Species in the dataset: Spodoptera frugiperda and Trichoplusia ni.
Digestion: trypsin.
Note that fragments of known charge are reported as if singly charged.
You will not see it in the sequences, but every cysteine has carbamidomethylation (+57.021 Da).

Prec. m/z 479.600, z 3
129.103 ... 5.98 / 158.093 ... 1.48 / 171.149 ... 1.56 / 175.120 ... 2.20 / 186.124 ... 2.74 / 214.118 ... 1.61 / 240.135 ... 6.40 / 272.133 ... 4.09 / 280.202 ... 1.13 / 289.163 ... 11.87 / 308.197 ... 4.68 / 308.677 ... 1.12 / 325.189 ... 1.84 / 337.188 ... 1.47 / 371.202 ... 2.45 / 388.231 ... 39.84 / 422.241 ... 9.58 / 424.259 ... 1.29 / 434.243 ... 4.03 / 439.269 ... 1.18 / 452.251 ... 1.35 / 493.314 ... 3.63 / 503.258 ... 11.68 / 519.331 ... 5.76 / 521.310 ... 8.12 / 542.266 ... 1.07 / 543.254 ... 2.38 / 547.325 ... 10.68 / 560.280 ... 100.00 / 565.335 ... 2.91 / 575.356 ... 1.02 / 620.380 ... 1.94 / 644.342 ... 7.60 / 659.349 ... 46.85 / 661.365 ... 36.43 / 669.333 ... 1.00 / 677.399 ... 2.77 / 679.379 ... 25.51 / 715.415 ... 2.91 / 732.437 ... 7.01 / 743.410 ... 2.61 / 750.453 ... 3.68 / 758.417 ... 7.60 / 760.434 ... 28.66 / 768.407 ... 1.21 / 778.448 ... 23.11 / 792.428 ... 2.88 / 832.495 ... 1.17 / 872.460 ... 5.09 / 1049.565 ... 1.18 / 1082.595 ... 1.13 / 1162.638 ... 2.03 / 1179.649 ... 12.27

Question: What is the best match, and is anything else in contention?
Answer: EKPPINVVGDVGGR
Reliability: very strong

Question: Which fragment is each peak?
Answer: y1 at 175.120, y3 at 289.163, y4 at 388.231, y5 at 503.258, y6 at 560.280, y7 at 659.349, y8 at 758.417, y9 at 872.460, y11 at 1082.595, y12 at 1179.649, b4 at 452.251, b5 at 565.335, b6 at 679.379, b7 at 778.448, b10 at 1049.565, y1-NH3 at 158.093, y3-NH3 at 272.133, y4-NH3 at 371.202, y6-H2O at 542.266, y6-NH3 at 543.254, b2-H2O at 240.135, b3-H2O at 337.188, b4-H2O at 434.243, b5-H2O at 547.325, b6-H2O at 661.365, b7-H2O at 760.434, a4 at 424.259, a7 at 750.453, int NV-CO at 186.124, int NV at 214.118, int PPI at 308.197, int PIN at 325.189, int PPIN at 422.241, int PPINV at 521.310, int PPINVV at 620.380

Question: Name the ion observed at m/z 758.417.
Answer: mz=758.417; ion=y8; description=the last 8 residues (VVGDVGGR), charge 1+

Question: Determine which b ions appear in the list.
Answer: b4, b5, b6, b7 and b10.

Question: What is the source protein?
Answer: SFRICE_005562 (SFRICE_005562, A0A2H1VT34, Spodoptera frugiperda), residues 263 to 276 (not unique: other genes encoding it, 2).